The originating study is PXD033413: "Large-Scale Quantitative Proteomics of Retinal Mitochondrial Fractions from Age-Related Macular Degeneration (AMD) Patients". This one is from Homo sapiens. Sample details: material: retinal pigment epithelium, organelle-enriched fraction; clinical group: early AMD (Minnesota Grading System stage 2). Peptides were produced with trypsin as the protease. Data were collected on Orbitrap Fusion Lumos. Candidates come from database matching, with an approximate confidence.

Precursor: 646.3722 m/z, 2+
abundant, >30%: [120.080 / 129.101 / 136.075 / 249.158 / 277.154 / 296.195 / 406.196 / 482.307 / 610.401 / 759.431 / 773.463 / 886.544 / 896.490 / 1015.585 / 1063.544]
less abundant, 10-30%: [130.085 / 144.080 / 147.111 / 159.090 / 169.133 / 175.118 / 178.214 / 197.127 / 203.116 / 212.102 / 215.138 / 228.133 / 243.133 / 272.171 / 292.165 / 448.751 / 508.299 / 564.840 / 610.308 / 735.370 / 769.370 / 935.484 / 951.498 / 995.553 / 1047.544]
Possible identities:
* YLELYKPLPR [99%]
Mods: none
Molecular formula: C63H98N14O15
Precursor mass error: -2.9 ppm
Share of listed intensity explained: 56%
Backbone bonds with an ion: 8 of 9
Species: Homo sapiens
Observed mass: 1290.730 Da
Termini: one end was not made by the enzyme
Ion assignments:
y4 482.307
y6 773.463
immonium Y 136.075
y8 1015.585
a2 249.158
b2 277.154
y7 886.544
b3 406.196
y5 610.401
y8^2 508.299
y1 175.118
internal LE 243.133
y9^2 564.840
internal LE-CO 215.138
internal YK 292.165
y2 272.171